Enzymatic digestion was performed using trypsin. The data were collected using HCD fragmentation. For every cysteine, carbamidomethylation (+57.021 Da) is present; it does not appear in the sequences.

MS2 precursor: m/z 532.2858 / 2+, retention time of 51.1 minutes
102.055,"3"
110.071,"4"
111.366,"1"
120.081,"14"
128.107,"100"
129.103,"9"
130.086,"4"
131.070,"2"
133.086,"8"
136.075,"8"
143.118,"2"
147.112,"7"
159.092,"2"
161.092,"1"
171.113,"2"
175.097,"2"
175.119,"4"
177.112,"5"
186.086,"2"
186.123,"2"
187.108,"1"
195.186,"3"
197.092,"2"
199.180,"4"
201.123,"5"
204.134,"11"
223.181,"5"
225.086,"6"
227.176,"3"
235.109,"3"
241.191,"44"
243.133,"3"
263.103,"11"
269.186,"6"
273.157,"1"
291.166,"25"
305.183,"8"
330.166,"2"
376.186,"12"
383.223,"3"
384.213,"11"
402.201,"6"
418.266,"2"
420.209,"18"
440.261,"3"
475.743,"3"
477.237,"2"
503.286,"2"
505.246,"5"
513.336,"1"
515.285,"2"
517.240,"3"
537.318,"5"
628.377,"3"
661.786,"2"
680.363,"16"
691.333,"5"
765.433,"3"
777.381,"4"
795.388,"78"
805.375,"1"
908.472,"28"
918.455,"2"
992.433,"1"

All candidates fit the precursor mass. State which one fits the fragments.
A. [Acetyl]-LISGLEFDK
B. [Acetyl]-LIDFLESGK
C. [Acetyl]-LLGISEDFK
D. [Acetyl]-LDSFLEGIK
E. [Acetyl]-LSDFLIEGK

(B)

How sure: very high, 99%
Matched peaks:
102.055: E immonium
120.081: F immonium
128.107: a1
129.103: y1-H2O
130.086: y1-NH3
147.112: y1
186.123: y2-H2O
187.108: y2-NH3
204.134: y2
235.109: int. DF-CO
241.191: a2
243.133: int. LE
263.103: int. DF
269.186: b2
273.157: y3-H2O
291.166: y3
330.166: int. LES
376.186: int. IDF
384.213: b3
402.201: y4-H2O
420.209: y4
477.237: int. FLES
515.285: y5-H2O
680.363: y6
777.381: y7-H2O
795.388: y7
908.472: y8